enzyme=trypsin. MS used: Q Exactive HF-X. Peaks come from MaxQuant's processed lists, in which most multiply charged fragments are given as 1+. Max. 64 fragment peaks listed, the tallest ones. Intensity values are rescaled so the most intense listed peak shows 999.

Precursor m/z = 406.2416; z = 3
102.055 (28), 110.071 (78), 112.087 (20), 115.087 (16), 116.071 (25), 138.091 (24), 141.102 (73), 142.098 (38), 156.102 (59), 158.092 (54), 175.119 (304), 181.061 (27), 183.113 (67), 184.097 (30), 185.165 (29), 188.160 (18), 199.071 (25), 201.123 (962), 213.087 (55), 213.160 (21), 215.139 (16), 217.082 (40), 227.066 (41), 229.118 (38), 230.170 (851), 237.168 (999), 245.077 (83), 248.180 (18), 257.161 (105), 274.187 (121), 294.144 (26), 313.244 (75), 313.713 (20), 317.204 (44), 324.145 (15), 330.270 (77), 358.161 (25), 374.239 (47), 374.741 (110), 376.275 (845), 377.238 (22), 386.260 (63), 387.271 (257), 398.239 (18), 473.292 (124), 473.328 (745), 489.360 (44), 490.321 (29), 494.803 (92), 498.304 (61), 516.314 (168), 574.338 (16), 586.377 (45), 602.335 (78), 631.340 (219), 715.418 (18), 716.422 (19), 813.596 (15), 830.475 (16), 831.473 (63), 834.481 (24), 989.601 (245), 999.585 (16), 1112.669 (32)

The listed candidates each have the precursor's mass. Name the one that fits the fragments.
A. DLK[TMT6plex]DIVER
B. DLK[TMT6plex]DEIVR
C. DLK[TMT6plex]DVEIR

B; DLK[TMT6plex]DEIVR.

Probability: 0.99
Marked peaks: 201.12 [a2]; 230.17 [intact tag]; 175.12 [y1]; 387.27 [y3]; 631.34 [y5]; 516.31 [y4]; 274.19 [y2]; 257.16 [y2-NH3]; 494.80 [y6^2+]; 602.34 [int K[TMT6plex]DE]; 498.30 [y4-H2O]; 158.09 [y1-NH3]; 586.38 [b3]; 229.12 [b2]; 102.06 [E immonium]; 358.16 [int DEI]; 112.09 [R-NH3 immonium]; 715.42 [int LK[TMT6plex]DE]